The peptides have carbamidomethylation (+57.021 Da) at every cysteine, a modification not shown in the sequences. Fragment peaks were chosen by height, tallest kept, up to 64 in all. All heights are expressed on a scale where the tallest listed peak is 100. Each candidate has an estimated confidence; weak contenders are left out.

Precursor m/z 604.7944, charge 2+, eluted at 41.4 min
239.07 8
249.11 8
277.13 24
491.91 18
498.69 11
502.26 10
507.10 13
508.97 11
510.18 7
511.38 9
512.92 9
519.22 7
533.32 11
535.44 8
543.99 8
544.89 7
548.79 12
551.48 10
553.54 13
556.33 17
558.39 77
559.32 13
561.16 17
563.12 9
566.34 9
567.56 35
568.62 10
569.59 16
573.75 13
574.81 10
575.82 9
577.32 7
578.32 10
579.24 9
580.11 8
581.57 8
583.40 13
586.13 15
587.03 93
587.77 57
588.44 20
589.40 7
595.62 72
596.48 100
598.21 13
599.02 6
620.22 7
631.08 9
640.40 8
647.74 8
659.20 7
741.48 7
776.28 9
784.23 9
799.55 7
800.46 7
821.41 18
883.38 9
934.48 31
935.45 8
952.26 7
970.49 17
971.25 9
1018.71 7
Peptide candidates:
1. IVLGQEQDSYG 40%
Measured neutral mass: 1207.574 Da
Annotated peaks: y(2) = 239.07, b(5) = 511.38, b(6) = 640.40, b(9) = 970.49, y(8) or b(8) = 883.38, precursor-18^2 = 595.62

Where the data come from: The proteins were cleaved with trypsin. Precursors were fragmented using CID; instrument: Orbitrap Fusion Lumos. MS2 resolution: low (0.5 m/z tolerance).